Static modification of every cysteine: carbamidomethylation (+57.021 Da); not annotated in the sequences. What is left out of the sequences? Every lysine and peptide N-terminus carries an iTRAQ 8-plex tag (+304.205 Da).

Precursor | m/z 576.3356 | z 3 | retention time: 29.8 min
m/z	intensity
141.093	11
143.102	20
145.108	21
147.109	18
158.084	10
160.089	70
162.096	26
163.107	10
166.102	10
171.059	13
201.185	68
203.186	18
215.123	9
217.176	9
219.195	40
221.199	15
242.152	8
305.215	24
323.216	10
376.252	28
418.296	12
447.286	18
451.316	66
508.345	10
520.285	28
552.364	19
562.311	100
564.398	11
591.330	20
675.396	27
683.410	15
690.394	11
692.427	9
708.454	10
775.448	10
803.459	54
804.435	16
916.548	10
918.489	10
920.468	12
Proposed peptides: {"AADLQIQMTK": "secure"}
Modified residues: only the fixed ones; Theoretical neutral mass: 1725.9909 Da; Intensity explained: 37%; Cleavages seen: 9 of 9; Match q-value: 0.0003
Fragment ions:
b3+ 562.311
y1+ 451.316
b5+ 803.459
b1+ 376.252
b4+ 675.396
y2+ 552.364
b2+ 447.286
y3+ 683.410
b6+ 916.548

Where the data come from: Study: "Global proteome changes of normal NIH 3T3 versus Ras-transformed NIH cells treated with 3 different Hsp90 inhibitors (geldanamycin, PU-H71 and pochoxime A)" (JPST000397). The sample under study is from Mus musculus. Sample conditions: material: cultured fibroblast cells; time: 24 h treatment; medium: DMEM with 10% fetal bovine serum; mixed in run: normal NIH-3T3 and Ras-transformed NIH-3T3 cells treated with vehicle (DMSO), geldanamycin, PU-H71 or pochoxime A. The proteins were cleaved with trypsin. The mass spectrometer used for acquisition was TripleTOF 5600.